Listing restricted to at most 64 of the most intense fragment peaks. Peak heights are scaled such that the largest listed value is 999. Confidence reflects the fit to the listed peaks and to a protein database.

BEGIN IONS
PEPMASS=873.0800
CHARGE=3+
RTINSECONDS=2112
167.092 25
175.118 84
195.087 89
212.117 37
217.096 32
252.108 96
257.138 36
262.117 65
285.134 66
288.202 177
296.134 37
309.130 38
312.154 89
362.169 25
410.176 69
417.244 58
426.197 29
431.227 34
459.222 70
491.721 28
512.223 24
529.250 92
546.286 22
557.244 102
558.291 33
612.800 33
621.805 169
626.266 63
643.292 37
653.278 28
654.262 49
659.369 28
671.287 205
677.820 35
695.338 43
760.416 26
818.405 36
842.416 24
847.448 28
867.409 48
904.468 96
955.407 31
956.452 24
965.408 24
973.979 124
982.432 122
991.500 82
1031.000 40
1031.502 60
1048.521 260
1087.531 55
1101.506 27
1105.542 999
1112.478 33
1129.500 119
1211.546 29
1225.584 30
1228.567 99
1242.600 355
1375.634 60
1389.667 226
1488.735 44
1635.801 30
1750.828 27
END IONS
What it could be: {"FNTGHNPVDFVFHGGSGSTLEEIR": 0.99}
PTMs: none
Chemical formula: C116H169N33O37
Calculated monoisotopic mass: 2616.2357 Da
Error: -6.7 ppm
Share of listed intensity explained: 94%
Backbone bonds with an ion: 19 of 23
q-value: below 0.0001
Source protein: Fructose-bisphosphate aldolase (Fjoh_1463, A5FJW7)
Location: 249-272
Organism: Flavobacterium johnsoniae
Annotated peaks: y1 = 175.118; y2 = 288.202; y3 = 417.244; y4 = 546.286; y5 = 659.369; y6 = 760.416; y7 = 847.448; y8 = 904.468; y9 = 991.500; y10 = 1048.521; y11 = 1105.542; y12 = 1242.600; y12++ = 621.805; y13 = 1389.667; y13++ = 695.338; y14 = 1488.735; y15 = 1635.801; y15++ = 818.405; y16 = 1750.828; y18++ = 973.979; y19++ = 1031.000; b2 = 262.117; b5 = 557.244; b6 = 671.287; b8 = 867.409; b9 = 982.432; b9++ = 491.721; b10 = 1129.500; b11 = 1228.567; b12 = 1375.634; y10-NH3 = 1031.502; y11-H2O = 1087.531; y12-NH3 = 1225.584; y12-H2O++ = 612.800; b6-H2O = 653.278; b6-NH3 = 654.262; b9-NH3 = 965.408; b10-NH3 = 1112.478; b11-NH3 = 1211.546; a5 = 529.250; a6 = 643.292; a10 = 1101.506; internal GH-CO = 167.092; internal GH = 195.087; internal HN = 252.108; internal FH-CO = 257.138; internal FH = 285.134; internal TGH = 296.134; internal GHN = 309.130; internal PVD = 312.154; internal VDF = 362.169; internal NTGH = 410.176; internal NPVD = 426.197; internal PVDF = 459.222; internal PVDFV = 558.291

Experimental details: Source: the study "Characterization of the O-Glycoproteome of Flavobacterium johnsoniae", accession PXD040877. The sample originates from Flavobacterium johnsoniae UW101. Recorded for this sample: strain: UW101; material: soluble fraction; extract: SDS-PAGE gel bands, trypsin digest. Proteins were digested with trypsin. The measurements were made on Orbitrap Fusion Lumos.